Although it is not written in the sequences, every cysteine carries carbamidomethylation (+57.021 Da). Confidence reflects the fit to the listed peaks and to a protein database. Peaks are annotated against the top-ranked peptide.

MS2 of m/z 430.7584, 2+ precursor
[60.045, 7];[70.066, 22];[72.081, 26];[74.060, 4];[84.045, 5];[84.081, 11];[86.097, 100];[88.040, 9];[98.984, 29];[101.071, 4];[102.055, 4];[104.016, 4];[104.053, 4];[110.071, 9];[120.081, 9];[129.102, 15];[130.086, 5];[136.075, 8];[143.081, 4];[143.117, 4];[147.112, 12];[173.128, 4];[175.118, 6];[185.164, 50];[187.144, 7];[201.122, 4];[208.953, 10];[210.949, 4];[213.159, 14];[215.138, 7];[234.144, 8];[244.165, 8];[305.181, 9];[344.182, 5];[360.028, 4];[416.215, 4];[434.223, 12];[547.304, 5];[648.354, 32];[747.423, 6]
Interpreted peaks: 147.112 -> y1, 234.144 -> y2, 305.181 -> y3, 434.223 -> y4, 547.304 -> y5, 648.354 -> y6, 747.423 -> y7, 213.159 -> b2, 129.102 -> y1-18, 130.086 -> y1-17, 416.215 -> y4-18, 185.164 -> a2, 173.128 -> VT-28 internal, 187.144 -> TI-28 internal, 201.122 -> VT internal, 215.138 -> TI internal, 344.182 -> TIE internal, 60.045 -> imm. S, 72.081 -> imm. V, 74.060 -> imm. T, 84.045 -> imm. E-18, 84.081 -> imm. K-17, 86.097 -> imm. L/I, 102.055 -> imm. E
Proposed peptide: IVTIEASK
How sure: 0.99
Modifications: none; Chemical formula: C38H69N9O13; Theoretical neutral mass: 859.5015 Da; Precursor error: +0.9 ppm; Matched intensity: 72%; Species: Mus musculus; Observed mass: 859.502 Da; Residues whose order the peaks leave open: none

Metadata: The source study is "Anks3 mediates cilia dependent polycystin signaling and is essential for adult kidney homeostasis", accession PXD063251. The sample material stems from Mus musculus. Experimental condition: strain: Pkd1 flox/flox; Pax8rtTA; TetOCre; material: primary kidney cell culture; extract: anti-Anks3 immunoprecipitate, 75 kDa gel band. Digestion: trypsin. Instrument for these spectra: Q Exactive Plus.